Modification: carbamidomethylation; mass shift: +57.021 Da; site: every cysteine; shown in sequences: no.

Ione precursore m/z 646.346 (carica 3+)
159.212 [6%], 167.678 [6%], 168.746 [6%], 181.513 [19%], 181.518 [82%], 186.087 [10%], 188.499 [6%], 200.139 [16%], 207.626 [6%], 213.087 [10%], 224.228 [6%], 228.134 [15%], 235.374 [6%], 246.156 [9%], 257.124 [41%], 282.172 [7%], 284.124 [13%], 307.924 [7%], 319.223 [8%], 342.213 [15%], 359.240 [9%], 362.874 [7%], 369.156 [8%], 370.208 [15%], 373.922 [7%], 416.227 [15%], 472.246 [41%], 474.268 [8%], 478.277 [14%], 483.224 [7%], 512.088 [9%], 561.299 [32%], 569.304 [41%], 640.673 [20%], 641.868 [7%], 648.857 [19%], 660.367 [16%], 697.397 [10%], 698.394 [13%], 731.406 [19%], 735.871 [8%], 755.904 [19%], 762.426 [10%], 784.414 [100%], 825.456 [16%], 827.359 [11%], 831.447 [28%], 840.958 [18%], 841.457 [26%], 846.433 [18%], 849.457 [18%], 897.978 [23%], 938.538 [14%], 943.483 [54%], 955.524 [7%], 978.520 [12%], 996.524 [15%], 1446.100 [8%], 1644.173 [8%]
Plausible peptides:
1. AANLGDVATWLQKPPEAR [0.99]
Formula: C86H137N25O26; Calculated mass: 1936.0167 Da; Matched intensity: 49%; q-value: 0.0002; Protein match: Cyclic nucleotide-binding domain-containing protein (CHLRE_09g401950v5, A0A2K3DCR2); Taxon: Chlamydomonas reinhardtii; Order taken from the database: A8-W10, P15-E16, A17-R18
Assignments: 186.087: int. AN | 200.139: int. NL-CO | 228.134: int. NL | 246.156: y2 | 257.124: b3 | 342.213: a4 | 370.208: b4 | 472.246: y4 | 569.304: y5 | 640.673: prec-NH3^3 | 648.857: y11^2 | 697.397: y6 | 698.394: y12^2 | 755.904: y13^2 | 784.414: y14^2 | 825.456: y7 | 840.958: y15^2 | 841.457: y15^2 13C | 846.433: b16^2 | 897.978: y16^2 | 938.538: y8

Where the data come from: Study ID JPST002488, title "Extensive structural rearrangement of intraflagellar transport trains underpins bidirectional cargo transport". Source species: Chlamydomonas reinhardtii. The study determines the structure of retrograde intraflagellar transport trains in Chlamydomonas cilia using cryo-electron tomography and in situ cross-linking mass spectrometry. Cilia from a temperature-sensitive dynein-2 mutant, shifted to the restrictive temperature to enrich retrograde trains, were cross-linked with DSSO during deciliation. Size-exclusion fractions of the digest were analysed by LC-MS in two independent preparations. Experimental condition: strain: CC-4422 (dhc1b-3, mt+); genotype: dhc1b-3 temperature-sensitive dynein-2 heavy chain mutant; material: cilia; treatment: 34 °C for 10 hours, in situ DSSO cross-linking; medium: Tris-acetate-phosphate (TAP); extract: DSSO cross-linked peptides, size exclusion chromatography fraction; fraction: SEC C4. Protease for the digest: trypsin. The peptides were measured on Orbitrap Eclipse.